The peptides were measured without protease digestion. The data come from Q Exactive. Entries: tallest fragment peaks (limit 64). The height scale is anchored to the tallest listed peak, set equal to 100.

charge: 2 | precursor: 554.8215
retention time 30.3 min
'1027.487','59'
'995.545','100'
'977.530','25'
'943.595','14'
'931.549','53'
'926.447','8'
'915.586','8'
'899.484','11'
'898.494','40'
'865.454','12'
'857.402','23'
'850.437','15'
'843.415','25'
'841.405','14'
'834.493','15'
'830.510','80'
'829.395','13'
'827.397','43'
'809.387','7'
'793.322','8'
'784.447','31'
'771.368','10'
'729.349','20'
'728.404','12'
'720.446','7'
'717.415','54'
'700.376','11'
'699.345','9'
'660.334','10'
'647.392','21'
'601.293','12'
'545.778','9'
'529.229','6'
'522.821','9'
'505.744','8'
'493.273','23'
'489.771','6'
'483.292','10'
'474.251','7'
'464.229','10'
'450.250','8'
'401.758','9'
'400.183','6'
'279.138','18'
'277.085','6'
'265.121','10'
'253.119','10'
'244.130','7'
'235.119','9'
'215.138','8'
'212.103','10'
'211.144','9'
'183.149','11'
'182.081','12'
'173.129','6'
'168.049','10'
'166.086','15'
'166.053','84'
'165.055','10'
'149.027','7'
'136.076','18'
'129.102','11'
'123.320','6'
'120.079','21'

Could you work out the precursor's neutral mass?
1107.628 Da, the result of (m/z minus 1.00728) times 2.

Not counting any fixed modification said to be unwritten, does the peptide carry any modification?
Yes. The peptide carries the following: oxidation on M9.

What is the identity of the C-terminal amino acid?
Residue: methionine (M).

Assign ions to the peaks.
y1 +M[+15.9949]: 166.05
y2 +I: 279.14
y5 +RVL: 647.39
y6 +H: 784.45
y7 +N: 898.49
y8 +P: 995.55
b2 +LP: 211.14
b6: 717.42
b8 +LI: 943.60
y2-CH4SO: 215.14
y7-CH4SO: 834.49
y8-CH4SO: 931.55
a2: 183.15
a8: 915.59
precursor-CH4SO^2: 522.82
int. PN: 212.10

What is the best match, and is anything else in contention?
  LPNHRVLIM[+15.9949] (99%)